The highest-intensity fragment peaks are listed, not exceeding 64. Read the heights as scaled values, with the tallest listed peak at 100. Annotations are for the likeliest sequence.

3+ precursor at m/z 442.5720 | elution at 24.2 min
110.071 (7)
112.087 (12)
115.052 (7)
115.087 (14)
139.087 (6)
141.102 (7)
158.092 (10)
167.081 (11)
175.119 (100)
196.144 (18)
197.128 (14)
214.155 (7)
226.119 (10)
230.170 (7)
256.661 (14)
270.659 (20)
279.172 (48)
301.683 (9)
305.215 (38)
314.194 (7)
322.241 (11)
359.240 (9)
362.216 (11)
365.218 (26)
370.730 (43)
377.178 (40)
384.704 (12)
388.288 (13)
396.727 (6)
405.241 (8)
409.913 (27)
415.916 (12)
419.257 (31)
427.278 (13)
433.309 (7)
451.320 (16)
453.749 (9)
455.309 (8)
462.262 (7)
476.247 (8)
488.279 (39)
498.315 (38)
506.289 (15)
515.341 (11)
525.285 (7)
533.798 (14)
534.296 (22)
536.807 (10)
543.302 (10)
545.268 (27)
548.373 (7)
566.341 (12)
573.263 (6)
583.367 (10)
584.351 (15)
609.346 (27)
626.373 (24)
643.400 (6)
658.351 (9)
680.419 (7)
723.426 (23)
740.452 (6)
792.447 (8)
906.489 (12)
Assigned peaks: y1 +R at 175.119 | y4 +ALR at 515.341 | y5 +Q at 643.400 | y6 +P at 740.452 | y6++ at 370.730 | b1 +[+304.2071]-N at 419.257 | y1-NH3 at 158.092 | y2-NH3 at 314.194 | y3-NH3 at 427.278 | y4-NH3 at 498.315 | y5-NH3 at 626.373 | y6-NH3 at 723.426 | y6-NH3++ at 362.216 | y7-H3PO4++ at 405.241 | b2-H3PO4 at 488.279 | parent-H3PO4+++ at 409.913 | int. PQALR at 566.341 | imm R-NH3 at 112.087 | whole tag at 305.215
Leading candidate: [+304.2071]-NS[+79.9663]PQALRR
ID confidence: 0.99
Formula: C46[13C]7H94N17[15N]2O18P
Error: +0.3 ppm
Matched intensity: 44%
Cleavages seen: 5 of 7
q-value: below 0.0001
Protein: Serine/threonine-protein kinase TAO1 (TAOK1, Q7L7X3)
Protein positions: 964-971
Taxon: Homo sapiens
Precursor neutral mass: 1324.694 Da

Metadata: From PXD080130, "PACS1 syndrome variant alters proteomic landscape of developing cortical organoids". Organism of origin: Homo sapiens. The sample: material: cortical organoids. Cleaved with trypsin. Peptides were fragmented with HCD and the spectra were recorded on Orbitrap Fusion Lumos.